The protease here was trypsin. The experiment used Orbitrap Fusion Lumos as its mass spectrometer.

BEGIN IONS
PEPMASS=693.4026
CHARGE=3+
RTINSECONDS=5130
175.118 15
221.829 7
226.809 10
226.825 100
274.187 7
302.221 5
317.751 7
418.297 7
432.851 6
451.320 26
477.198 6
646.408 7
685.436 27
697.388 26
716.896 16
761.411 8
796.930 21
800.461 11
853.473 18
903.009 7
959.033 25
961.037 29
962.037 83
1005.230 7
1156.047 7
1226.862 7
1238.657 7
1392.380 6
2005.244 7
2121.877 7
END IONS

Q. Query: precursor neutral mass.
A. Multiplying (m/z − 1.00728) by 3 gives a neutral mass of 2077.186 Da.

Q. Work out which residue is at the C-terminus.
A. R = arginine.

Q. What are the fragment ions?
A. 175.118 -> y1+ +R, 274.187 -> y2+ +V, 685.436 -> y6+, 800.461 -> y7+ +D, 716.896 -> y12++, 418.297 -> b1+ +[TMTpro]-L, 646.408 -> b3+ +VE, 697.388 -> b9++, 761.411 -> b10++ +Q, 796.930 -> b11++ +A, 853.473 -> b12++ +L, 903.009 -> b13++ +V

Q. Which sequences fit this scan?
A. [TMTpro]-LVEAYRELDQALVVR
P(correct): 0.99
Also possible: n/a